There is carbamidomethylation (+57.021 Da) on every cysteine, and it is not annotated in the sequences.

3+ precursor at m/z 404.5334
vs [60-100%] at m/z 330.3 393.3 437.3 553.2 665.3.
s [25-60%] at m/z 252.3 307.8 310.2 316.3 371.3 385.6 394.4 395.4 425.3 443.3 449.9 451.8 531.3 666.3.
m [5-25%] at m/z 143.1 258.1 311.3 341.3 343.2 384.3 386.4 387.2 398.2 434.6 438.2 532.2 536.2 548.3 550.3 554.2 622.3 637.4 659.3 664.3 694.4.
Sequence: FHVFQQDYK (prob. 0.99)
Modified residues: none | Calculated monoisotopic mass: 1210.5771 Da | Error: +1.0 ppm | Backbone bonds with an ion: 6 of 8 | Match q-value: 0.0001 | Observed mass: 1210.578 Da | Order not fixed by the main ion series: F1-H2, Y8-K9
Identified fragments: b2++ 143.1, y2 310.2, b5++ 330.3, y5++ 341.3, b3 384.3, y3 425.3, b7++ 451.8, b4 531.3, y4 553.2, y4 M+1 554.2, b5 659.3

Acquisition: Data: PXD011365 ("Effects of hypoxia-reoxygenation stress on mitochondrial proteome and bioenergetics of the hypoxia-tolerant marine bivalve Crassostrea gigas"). Organism: Magallana gigas. The sample: material: gill mitochondria; extract: phosphoprotein-enriched mitochondrial proteins. The digest was prepared with trypsin. MS2 resolution: low (0.5 m/z tolerance).